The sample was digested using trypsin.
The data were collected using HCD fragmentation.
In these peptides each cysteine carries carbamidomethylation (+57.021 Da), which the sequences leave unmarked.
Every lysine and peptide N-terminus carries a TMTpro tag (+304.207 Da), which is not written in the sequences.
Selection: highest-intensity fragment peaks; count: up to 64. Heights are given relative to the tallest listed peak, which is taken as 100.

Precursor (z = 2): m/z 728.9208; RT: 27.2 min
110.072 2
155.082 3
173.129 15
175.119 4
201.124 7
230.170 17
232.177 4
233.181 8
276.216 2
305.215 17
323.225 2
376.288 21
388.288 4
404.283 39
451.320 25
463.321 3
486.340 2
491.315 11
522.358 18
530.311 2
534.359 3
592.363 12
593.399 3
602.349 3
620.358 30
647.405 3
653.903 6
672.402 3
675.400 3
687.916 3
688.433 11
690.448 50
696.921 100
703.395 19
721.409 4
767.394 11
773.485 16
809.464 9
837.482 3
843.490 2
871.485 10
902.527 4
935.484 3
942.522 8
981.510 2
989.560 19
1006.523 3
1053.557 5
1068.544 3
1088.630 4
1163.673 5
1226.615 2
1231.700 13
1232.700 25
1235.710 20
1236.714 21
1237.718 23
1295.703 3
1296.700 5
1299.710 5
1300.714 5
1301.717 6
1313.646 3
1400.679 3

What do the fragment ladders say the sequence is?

Precursor: m/z 728.9208; charge: 2+; neutral mass: 1455.827 Da.

y ladder as read from the C-terminus, with water plus a proton (19.018) as the base:
y1 451.320: +432.302 = K(+304.21)
y2 522.358: +71.038 = A
y3 593.399: +71.041 = A
y4 690.448: +97.049 = P
y5 837.482: +147.034 = M(+15.99)
y7 1053.557: +216.075 = a gap that could be D + T, or E + S
Final y -> MH+: 403.28 = V with the terminal +304.21

Starting from a proton (1.007), the b series reads from the N-terminus:
b1 404.283: +403.276 = V with the terminal +304.21
b2 491.315: +87.032 = S
b3 620.358: +129.043 = E
b4 767.394: +147.036 = M(+15.99)
b6 935.484: +168.090 = a gap that could be A + P
b7 1006.523: +71.039 = A
From the end of the b ladder to the whole peptide (MH+, less water): 432.30 = K(+304.21)

Match = VSEM[Oxidation]PAAK, mass (calc.) = 1455.825 Da.

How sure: 0.99
Peak annotations:
305.215  whole tag
376.288  a1
404.283  b1
451.320  y1
463.321  a2
491.315  b2
522.358  y2
592.363  a3
593.399  y3
602.349  b3-H2O
620.358  b3
690.448  y4
696.921  p-CH4SO²⁺
703.395  b4-CH4SO
767.394  b4
773.485  y5-CH4SO
837.482  y5
871.485  b6-CH4SO
902.527  y6-CH4SO
935.484  b6
942.522  b7-CH4SO
989.560  y7-CH4SO
1006.523  b7
1053.557  y7